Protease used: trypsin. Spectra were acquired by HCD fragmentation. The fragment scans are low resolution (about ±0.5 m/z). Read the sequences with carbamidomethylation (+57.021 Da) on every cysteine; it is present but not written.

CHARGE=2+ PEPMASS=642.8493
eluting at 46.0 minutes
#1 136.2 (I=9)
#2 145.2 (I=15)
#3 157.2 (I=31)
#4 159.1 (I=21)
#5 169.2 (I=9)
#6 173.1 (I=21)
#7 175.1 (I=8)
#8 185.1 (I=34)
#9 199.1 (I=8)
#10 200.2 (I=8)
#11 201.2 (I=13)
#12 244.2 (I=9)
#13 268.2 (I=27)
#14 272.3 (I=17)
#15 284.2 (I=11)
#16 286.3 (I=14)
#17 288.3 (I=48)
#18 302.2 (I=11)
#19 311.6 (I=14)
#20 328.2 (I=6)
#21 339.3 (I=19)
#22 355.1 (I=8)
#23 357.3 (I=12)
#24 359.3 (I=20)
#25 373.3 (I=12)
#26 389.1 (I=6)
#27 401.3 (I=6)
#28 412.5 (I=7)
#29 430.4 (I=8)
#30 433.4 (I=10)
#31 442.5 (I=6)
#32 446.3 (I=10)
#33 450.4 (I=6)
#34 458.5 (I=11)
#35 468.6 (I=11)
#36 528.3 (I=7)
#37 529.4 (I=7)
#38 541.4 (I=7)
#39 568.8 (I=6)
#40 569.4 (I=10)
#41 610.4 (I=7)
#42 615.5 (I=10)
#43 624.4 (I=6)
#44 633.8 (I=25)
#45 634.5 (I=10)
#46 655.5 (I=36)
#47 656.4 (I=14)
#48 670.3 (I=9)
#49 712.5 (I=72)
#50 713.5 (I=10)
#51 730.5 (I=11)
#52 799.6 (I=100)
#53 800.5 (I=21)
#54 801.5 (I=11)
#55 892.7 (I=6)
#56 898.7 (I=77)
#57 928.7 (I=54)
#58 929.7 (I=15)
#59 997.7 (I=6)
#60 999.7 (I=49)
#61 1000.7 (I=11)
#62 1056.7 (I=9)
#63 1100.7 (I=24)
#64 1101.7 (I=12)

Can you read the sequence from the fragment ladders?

Precursor at m/z 642.8493 and 2+, hence neutral mass 1283.684 Da.

Take water plus a proton (19.018) as the start and read the y series from the C-terminus:
y1 175.1: +156.1 = R
y2 288.3: +113.2 = L/I
y3 359.3: +71.0 = A
y4 430.4: +71.1 = A
y6 655.5: +225.1 = a gap, perhaps K/Q + P
y7 712.5: +57.0 = G
y8 799.6: +87.1 = S
y9 928.7: +129.1 = E
y10 999.7: +71.0 = A
y11 1100.7: +101.0 = T
Subtracting the last y ion from MH+: 184.0 = a gap, perhaps A + L/I, or P + S

b series read N-terminus first; origin at a proton (1.007):
b2 185.1: +184.1 = a gap, perhaps A + L/I, or P + S
b3 286.3: +101.2 = T
b4 357.3: +71.0 = A
b 997.7: +640.4 = an unread stretch
MH+ minus water minus the last b ion: 269.0 = a gap, perhaps L/I + R

From these steps alone: [184.1 Da]TAESG[225.1 Da]AALR. Read L as L or I.

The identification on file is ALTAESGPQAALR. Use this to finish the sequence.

Gap 184.1 -> AL (184.121)
Gap 225.1 -> PQ (225.111)
Peptide mass: 1283.683 Da (calculated).

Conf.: secure, 99%
Marked peaks:
| m/z | ion |
|---|---|
| 175.1 | y(1)+ |
| 288.3 | y(2)+ |
| 359.3 | y(3)+ |
| 430.4 | y(4)+ |
| 655.5 | y(6)+ |
| 328.2 | y(6)++ |
| 712.5 | y(7)+ |
| 799.6 | y(8)+ |
| 928.7 | y(9)+ |
| 999.7 | y(10)+ |
| 1100.7 | y(11)+ |
| 185.1 | b(2)+ |
| 286.3 | b(3)+ |
| 357.3 | b(4)+ |
| 997.7 | b(11)+ |
| 412.5 | y(4)-H2O+ |
| 541.4 | y(5)-NH3+ |
| 268.2 | b(3)-H2O+ |
| 339.3 | b(4)-H2O+ |
| 468.6 | b(5)-H2O+ |
| 458.5 | a(5)+ |
| 157.2 | a(2)+ or y(1)-H2O+ |
| 656.4 | y(6)+ isotope |
| 713.5 | y(7)+ isotope |
| 800.5 | y(8)+ isotope |
| 929.7 | y(9)+ isotope |
| 1000.7 | y(10)+ isotope |
| 1101.7 | y(11)+ isotope |